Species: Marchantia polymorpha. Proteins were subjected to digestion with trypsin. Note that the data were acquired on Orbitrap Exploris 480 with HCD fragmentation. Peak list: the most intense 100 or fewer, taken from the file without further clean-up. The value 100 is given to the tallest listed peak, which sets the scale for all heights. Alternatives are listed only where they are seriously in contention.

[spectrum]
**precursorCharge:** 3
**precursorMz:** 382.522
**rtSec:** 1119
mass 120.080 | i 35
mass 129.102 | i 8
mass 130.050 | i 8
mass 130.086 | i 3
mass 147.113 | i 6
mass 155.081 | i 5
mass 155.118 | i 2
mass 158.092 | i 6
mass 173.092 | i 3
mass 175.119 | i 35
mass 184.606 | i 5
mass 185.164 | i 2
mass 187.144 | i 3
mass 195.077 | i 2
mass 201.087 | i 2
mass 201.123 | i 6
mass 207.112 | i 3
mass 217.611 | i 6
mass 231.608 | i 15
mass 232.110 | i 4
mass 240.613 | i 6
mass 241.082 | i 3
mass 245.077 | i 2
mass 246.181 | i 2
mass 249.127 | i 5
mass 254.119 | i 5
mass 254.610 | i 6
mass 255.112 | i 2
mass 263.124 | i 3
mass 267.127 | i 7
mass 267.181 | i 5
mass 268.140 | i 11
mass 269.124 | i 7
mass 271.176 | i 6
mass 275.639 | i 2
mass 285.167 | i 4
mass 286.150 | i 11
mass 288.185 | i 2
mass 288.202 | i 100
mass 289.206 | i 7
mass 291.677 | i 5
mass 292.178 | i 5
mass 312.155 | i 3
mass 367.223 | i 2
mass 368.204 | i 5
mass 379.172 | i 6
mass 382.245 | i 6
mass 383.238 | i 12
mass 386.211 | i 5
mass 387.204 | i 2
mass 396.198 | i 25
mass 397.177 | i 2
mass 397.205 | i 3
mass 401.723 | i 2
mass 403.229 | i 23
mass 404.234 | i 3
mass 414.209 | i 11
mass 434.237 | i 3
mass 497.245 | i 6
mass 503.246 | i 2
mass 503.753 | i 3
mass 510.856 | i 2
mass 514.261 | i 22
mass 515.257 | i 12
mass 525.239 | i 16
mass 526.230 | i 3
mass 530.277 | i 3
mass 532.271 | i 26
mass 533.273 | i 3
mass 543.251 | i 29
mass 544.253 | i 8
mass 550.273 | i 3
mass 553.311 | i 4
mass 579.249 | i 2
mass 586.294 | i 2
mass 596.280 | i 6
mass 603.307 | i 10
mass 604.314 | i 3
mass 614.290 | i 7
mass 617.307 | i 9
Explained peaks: 175.119: y1 +R, 288.202: y2 +I, 403.229: y3 +D, 532.271: y4 +E, 603.307: y5 +A, 286.150: b2 +ER, 414.209: b3 +Q, 543.251: b4 +E, 614.290: b5 +A, 158.092: y1-NH3, 271.176: y2-NH3, 514.261: y4-H2O, 268.140: b2-H2O, 269.124: b2-NH3, 396.198: b3-H2O, 525.239: b4-H2O, 526.230: b4-NH3, 263.124: b4-H2O++, 596.280: b5-H2O, 386.211: a3, 515.257: a4, 586.294: a5, 173.092: internal EA-CO, 201.087: internal EA, 245.077: internal ED, 285.167: internal RQ, 289.206: y2 M+1, 397.205: b3-H2O M+1, 404.234: y3 M+1, 533.273: y4 M+1, 544.253: b4 M+1, 604.314: y5 M+1
Best candidate: ERQEAEDIR [0.99]
Modified residues: none
Molecular formula: C45H76N16O19
Theoretical neutral mass: 1144.5473 Da
Explained intensity: 63%
Bonds covered: 7 of 8
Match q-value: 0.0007
From protein: J domain-containing protein (AXG93_2189s1230, A0A176WQV3)
Location: 539-547
Neutral mass: 1144.544 Da